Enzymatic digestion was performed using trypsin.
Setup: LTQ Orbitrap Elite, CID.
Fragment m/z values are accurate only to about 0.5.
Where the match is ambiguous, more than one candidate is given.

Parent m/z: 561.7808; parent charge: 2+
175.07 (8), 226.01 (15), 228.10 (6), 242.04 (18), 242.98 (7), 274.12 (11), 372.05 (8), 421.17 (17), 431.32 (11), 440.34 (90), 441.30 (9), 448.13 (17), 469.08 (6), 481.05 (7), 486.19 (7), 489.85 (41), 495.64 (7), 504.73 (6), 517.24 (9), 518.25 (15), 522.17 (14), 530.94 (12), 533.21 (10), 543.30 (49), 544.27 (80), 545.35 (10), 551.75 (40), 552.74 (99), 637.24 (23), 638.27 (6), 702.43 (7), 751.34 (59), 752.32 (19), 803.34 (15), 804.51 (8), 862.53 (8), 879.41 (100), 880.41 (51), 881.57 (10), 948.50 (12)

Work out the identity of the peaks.
175.07 [y1 +R], 274.12 [y2 +V], 421.17 [y3 +F], 522.17 [y4 +T], 637.24 [y5 +D], 751.34 [y6 +N], 879.41 [y7 +Q], 440.34 [y7 2+], 489.85 [y8 2+ +V], 533.21 [y9 2+ +S], 372.05 [b4], 486.19 [b5 +N], 702.43 [b7 +DT], 948.50 [b9 +FV], 431.32 [y7-H2O 2+], 226.01 [b3-H2O], 469.08 [b5-NH3], 552.74 [p-H2O 2+], 638.27 [y5 isotope], 752.32 [y6 isotope], 880.41 [y7 isotope]

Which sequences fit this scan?
GSVQNDTFVR (confidence 0.99)

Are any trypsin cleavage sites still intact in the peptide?
No missed cleavages.